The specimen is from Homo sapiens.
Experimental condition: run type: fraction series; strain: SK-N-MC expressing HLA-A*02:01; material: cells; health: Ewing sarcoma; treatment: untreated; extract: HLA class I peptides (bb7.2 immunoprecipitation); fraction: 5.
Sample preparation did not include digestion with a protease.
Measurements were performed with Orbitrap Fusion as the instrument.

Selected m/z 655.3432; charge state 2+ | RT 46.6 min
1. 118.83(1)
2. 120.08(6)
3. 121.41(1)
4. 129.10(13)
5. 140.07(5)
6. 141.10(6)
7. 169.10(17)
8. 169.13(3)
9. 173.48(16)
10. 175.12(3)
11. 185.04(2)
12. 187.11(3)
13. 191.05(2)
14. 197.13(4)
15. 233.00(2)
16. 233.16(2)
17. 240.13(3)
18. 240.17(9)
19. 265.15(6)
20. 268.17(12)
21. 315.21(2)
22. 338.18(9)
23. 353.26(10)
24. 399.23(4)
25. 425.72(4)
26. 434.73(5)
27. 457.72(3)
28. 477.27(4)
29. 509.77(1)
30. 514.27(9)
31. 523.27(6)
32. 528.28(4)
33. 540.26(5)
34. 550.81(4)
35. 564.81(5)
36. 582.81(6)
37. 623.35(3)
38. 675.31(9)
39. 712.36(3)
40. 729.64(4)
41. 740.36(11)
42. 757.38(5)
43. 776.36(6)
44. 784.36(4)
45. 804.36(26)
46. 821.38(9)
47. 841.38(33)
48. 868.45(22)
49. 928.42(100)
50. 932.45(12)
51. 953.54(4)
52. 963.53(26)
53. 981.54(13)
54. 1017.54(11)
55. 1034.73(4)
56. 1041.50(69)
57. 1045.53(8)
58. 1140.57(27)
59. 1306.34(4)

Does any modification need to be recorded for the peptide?
Yes, this peptide carries oxidation on M5.

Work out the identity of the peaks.
265.15	y_2
399.23	b_3
528.28	b_4
675.31	b_5
804.36	b_6
932.45	b_7
1045.53	b_8
523.27	b_8^2
740.36	b_6-CH4SO
868.45	b_7-CH4SO
457.72	b_7-H2O^2
981.54	b_8-CH4SO
514.27	b_8-H2O^2
776.36	a_6
1017.54	a_8
623.35	p-CH4SO^2
120.08	imm F

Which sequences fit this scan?
* RLEEM(ox)EKIFV 99%

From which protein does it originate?
Cap-specific mRNA (nucleoside-2'-O-)-methyltransferase 1 (CMTR1, Q8N1G2), residues 708 to 717.

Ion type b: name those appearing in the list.
b3, b4, b5, b6, b7 and b8.

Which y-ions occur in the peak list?
y2.

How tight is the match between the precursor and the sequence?
From the calculated m/z, 655.3447, an error of -2.2 ppm follows.